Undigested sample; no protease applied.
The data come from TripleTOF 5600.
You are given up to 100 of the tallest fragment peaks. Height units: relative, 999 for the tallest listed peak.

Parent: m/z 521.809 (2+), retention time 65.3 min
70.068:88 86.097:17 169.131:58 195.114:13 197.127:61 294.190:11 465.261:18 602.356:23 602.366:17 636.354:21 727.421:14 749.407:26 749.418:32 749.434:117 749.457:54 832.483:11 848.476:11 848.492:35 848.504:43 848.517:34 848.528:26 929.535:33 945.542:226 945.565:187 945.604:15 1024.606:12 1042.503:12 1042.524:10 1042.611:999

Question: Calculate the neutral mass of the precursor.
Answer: Using (m/z − 1.00728) × 2, the mass is 1041.603 Da.

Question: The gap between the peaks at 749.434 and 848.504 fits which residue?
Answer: Taking the difference yields 99.070, in agreement with valine (V), residue mass 99.068.

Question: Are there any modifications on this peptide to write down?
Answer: No, none.

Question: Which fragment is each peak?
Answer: 602.366 = y5, 749.434 = y6, 848.504 = y7, 945.565 = y8, 195.114 = b2, 1042.611 = parent, 86.097 = imm L/I

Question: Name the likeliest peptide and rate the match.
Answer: PPVFNIRSL (confidence 0.99)

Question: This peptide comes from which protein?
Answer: Interferon alpha/beta receptor 1 (IFNAR1, P17181), residues 334 to 342.

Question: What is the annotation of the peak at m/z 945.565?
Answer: That's y8 at m/z 945.565, in other words the last 8 residues (PVFNIRSL), charge 1+.

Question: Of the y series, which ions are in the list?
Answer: y5, y6, y7 and y8.

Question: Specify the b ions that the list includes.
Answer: b2.